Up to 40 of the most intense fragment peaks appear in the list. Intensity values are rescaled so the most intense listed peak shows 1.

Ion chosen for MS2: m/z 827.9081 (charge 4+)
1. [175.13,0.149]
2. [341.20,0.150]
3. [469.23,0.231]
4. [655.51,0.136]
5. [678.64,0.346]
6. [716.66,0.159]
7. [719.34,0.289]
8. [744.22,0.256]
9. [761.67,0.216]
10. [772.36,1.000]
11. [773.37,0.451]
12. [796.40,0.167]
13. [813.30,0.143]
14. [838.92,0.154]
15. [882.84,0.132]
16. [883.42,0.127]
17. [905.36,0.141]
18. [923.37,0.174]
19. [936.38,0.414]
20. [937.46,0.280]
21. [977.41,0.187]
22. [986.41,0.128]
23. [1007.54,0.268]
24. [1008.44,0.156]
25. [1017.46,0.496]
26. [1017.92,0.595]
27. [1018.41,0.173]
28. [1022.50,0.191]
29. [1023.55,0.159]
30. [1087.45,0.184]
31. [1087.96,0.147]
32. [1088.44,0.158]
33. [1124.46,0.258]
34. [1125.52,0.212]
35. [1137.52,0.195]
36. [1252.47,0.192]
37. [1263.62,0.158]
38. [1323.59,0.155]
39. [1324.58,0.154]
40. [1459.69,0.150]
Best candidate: GLTQVM[Oxidation]SAVTLGTPGDAQELADDLHPQDEKR - 0.90
PTMs: oxidation on M6; Formula: C138H226N40O52S; Precursor error: +1.3 ppm; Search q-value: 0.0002; From protein: Polyribonucleotide nucleotidyltransferase (pnp, Q115K2); Location: 355-385; Taxon: Trichodesmium erythraeum
Annotation:
y1: 175.13
y18(3+): 678.64
y6: 772.36
y6 M+1: 773.37
y15(2+): 883.42
b10-18: 986.41
y18(2+): 1017.92
y8: 1022.50
y20-18(2+): 1087.45
y9: 1137.52
y10: 1252.47
y11: 1323.59
y11 M+1: 1324.58

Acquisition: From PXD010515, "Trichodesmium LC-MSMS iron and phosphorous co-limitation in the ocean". Sample origin: Trichodesmium erythraeum IMS101. Experimental condition: strain: IMS101. The proteins underwent trypsin digestion. The data come from Orbitrap Fusion. Low-resolution MS/MS; allow 0.5 m/z on fragment masses.